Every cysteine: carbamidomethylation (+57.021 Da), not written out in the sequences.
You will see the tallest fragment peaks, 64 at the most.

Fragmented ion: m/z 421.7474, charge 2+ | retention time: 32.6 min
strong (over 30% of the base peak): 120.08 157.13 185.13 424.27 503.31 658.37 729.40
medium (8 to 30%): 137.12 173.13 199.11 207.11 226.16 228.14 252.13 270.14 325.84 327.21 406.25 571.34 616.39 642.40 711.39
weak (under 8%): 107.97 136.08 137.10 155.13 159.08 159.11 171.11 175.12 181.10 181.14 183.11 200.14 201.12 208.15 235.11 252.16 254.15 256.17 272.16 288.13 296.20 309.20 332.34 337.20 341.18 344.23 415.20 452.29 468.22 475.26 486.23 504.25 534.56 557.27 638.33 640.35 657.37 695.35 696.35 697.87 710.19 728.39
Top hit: IASFPTAK(+8) (99%)
Molecular formula: C33[13C]6H63N7[15N]2O11 | Calculated mass: 841.4789 Da | Mass error: +1.6 ppm | Backbone bonds with an ion: 7 of 7 | Protein: G-rich sequence factor 1 (GRSF1, Q12849) | Measured neutral mass: 841.480 Da | Order not fixed by the main ion series: none
Assignments: {"120.08": "F immonium", "137.12": "y1-H2O+", "155.13": "y1+", "157.13": "a2+", "159.08": "internal AS", "171.11": "internal PT-CO", "181.10": "internal PT-H2O", "185.13": "b2+", "199.11": "internal PT", "207.11": "internal SF-CO", "208.15": "y2-H2O+", "226.16": "y2+", "235.11": "internal SF", "252.13": "internal PTA-H2O", "254.15": "b3-H2O+", "270.14": "internal PTA", "272.16": "b3+", "309.20": "y3-H2O+", "327.21": "y3+", "406.25": "y4-H2O+", "424.27": "y4+", "571.34": "y5+", "640.35": "y6-H2O+", "658.37": "y6+", "711.39": "y7-H2O+", "729.40": "y7+"}

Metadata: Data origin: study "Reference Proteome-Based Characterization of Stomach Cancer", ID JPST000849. Sample from Homo sapiens. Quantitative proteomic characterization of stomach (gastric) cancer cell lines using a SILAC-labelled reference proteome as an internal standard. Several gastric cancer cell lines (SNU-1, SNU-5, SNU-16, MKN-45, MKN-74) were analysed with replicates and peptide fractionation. Recorded for this sample: strain: SNU-5; material: cells; health: stomach cancer; fraction: fraction 7. Proteins were proteolysed with trypsin. Spectra were acquired by HCD fragmentation; the instrument was Q Exactive.